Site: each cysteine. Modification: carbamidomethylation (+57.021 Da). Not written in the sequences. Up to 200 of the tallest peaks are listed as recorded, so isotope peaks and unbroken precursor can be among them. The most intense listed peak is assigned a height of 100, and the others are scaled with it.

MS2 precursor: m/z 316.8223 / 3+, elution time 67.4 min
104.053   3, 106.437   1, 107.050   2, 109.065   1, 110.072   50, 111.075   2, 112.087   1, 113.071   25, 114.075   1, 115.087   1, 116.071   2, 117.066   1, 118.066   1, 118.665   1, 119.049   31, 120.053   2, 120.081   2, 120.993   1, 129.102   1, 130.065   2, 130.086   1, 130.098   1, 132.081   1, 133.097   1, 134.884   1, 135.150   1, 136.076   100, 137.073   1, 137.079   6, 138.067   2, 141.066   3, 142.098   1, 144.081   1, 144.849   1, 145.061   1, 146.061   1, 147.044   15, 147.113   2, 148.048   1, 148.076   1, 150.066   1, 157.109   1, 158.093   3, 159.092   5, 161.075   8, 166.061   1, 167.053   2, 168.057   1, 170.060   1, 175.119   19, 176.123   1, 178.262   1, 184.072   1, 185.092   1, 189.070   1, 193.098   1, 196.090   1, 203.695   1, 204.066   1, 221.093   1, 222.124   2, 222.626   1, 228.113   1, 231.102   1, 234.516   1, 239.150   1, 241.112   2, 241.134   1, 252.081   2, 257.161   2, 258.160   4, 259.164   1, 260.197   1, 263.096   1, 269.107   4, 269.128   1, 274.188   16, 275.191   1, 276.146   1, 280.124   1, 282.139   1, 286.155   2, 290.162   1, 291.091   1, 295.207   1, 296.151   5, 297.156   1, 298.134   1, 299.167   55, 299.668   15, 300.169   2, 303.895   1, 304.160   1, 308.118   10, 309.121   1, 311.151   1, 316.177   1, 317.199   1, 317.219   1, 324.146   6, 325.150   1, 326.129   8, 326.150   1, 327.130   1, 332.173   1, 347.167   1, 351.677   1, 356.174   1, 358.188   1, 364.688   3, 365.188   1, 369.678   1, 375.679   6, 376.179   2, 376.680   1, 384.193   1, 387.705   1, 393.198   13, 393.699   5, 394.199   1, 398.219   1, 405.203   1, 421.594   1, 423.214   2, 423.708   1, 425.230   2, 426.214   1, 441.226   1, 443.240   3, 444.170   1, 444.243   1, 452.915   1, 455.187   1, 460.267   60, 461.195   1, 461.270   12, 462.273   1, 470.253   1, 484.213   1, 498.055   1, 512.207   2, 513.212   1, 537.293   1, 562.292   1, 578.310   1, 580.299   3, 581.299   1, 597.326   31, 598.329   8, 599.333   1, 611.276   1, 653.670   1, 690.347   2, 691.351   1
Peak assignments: 175.119 [y1]; 274.188 [y2]; 460.267 [y3]; 597.326 [y4]; 299.167 [y4++]; 364.688 [y5++]; 393.198 [y6++]; 221.093 [b2]; 157.109 [y1-H2O]; 158.093 [y1-NH3]; 257.161 [y2-NH3]; 443.240 [y3-NH3]; 222.124 [y3-NH3++]; 580.299 [y4-NH3]; 356.174 [y5-NH3++]; 193.098 [a2]; 161.075 [int GM-CO]; 189.070 [int GM]; 241.112 [int MH-CO]; 258.160 [int WV-CO]; 269.107 [int MH]; 286.155 [int WV]; 296.151 [int HW-CO]; 324.146 [int HW]; 326.129 [int GMH]; 423.214 [int HWV]; 455.187 [int MHW]; 512.207 [int GMHW]; 104.053 [imm(M)]; 110.072 [imm(H)]; 112.087 [imm(R-NH3)]; 136.076 [imm(Y)]; 159.092 [imm(W)]; 111.075 [imm(H) isotope]; 137.079 [imm(Y) isotope]; 176.123 [y1 isotope]; 222.626 [y3-NH3++ isotope]; 259.164 [int WV-CO isotope]; 275.191 [y2 isotope]; 297.156 [int HW-CO isotope]; 299.668 [y4++ isotope]; 300.169 [y4++ 2nd isotope]; 325.150 [int HW isotope]; 327.130 [int GMH isotope]; 365.188 [y5++ isotope]; 393.699 [y6++ isotope]; 394.199 [y6++ 2nd isotope]; 444.243 [y3-NH3 isotope]; 461.270 [y3 isotope]; 462.273 [y3 2nd isotope]; 513.212 [int GMHW isotope]; 581.299 [y4-NH3 isotope]; 598.329 [y4 isotope]; 599.333 [y4 2nd isotope]
Sequence: YGMHWVR
P(correct): 99%
Calculated monoisotopic mass: 947.4436 Da
Mass error: +1.6 ppm
Explained intensity: 75%
Observed mass: 947.445 Da
Order not fixed by the main ion series: none

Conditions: Derived from Homo sapiens. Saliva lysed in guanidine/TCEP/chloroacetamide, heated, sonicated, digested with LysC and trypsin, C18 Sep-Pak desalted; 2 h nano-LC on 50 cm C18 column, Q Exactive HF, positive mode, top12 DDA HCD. The technique used to fragment the peptides was HCD.